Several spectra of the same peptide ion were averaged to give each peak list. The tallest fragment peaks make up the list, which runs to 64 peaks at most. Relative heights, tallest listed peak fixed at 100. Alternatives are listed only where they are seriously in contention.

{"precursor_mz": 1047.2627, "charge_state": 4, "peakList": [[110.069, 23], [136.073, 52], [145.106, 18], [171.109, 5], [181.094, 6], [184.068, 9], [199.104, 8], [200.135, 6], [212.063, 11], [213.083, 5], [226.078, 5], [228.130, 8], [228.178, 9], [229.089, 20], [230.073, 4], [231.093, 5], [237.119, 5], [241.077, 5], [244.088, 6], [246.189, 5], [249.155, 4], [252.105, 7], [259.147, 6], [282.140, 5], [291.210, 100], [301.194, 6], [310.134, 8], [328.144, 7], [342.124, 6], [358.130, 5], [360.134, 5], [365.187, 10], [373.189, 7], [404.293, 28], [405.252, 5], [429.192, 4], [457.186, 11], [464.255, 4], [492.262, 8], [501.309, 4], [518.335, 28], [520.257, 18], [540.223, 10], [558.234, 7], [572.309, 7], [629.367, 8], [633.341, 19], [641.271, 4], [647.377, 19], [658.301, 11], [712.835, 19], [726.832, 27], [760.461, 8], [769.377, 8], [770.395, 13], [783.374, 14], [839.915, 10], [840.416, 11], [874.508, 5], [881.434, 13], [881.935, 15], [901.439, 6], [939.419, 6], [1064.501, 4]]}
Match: [iTRAQ4plex]-NNFLHMYHNHIITPTEETYINNENNNNLENIK[iTRAQ4plex]
Reliability: 0.99
Mods: an iTRAQ 4-plex tag on the N-terminus and an iTRAQ 4-plex tag on K32; Intensity explained: 83%; Order taken from the database: H8-N9, T13-N26
Peaks accounted for:
immonium H: 110.069
immonium Y: 136.073
tag ion: 145.106
int. TP-CO: 171.109
int. TP-H2O: 181.094
int. TP: 199.104
int. IN-CO: 200.135
int. TE-H2O: 213.083
int. NE-H2O: 226.078
int. IN: 228.130
int. NN: 229.089
int. TE: 231.093
int. NE: 244.088
int. HN: 252.105
b1: 259.147
y1: 291.210
int. PTE-H2O: 310.134
int. PTE: 328.144
int. TEE-H2O: 342.124
int. NNE: 358.130
int. TEE: 360.134
int. NHI: 365.187
b2: 373.189
y2: 404.293
int. TPTE: 429.192
int. PTEE: 457.186
a3: 492.262
y3-NH3: 501.309
y3: 518.335
b3: 520.257
int. PTEET: 558.234
y4-H2O: 629.367
b4: 633.341
y4: 647.377
b9^2: 658.301
b10^2: 726.832
y5: 760.461
b5: 770.395
b11^2: 783.374
b12^2: 839.915
b12^2 isotope: 840.416
y6: 874.508
b13-H2O^2: 881.434
b13-NH3^2: 881.935
b6: 901.439
b7: 1064.501

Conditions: The sample was prepared from Plasmodium falciparum. Fragment ions were generated by HCD.